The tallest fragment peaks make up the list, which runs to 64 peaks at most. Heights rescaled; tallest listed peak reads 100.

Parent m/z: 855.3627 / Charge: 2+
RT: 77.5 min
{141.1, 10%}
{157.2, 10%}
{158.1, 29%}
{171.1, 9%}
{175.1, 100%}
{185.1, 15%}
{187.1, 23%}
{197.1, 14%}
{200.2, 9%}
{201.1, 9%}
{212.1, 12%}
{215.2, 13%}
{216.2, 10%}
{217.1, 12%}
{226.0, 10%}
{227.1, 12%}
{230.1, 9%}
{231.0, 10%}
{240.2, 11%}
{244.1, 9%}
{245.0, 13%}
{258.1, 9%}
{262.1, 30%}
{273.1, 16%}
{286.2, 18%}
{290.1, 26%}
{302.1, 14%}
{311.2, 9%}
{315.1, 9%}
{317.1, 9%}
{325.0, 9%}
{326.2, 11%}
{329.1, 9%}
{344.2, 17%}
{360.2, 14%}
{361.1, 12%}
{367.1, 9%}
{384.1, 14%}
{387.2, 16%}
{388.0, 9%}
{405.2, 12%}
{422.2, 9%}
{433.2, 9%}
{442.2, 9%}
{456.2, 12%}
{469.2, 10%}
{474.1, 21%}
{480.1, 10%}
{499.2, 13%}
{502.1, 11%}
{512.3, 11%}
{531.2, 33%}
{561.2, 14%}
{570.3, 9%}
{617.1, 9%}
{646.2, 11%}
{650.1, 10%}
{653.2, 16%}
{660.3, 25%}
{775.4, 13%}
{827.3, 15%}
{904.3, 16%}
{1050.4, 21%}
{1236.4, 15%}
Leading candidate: [Formyl]-NFDNMREDEGLADR
Reliability: 35%
Other candidates: other, probability 65%
Precursor neutral mass: 1708.711 Da
Fragment annotation:
y1-H2O	157.2
y1-NH3	158.1
y1	175.1
a2	262.1
b2-NH3 or y2-NH3	273.1
y2 or b2	290.1
y3-NH3	344.2
b3-H2O	387.2
b3	405.2
y4-H2O	456.2
y4	474.1
b4-NH3	502.1
y5	531.2
b5	650.1
y6	660.3
y7	775.4
y8	904.3
b8	1050.4
b10	1236.4

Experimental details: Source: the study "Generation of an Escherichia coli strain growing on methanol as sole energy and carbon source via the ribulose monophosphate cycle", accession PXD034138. Derived from Escherichia coli. Sample details: material: cells. Digestion: trypsin. What were the spectra measured on? Orbitrap Fusion Lumos. Low-resolution MS/MS; allow 0.5 m/z on fragment masses.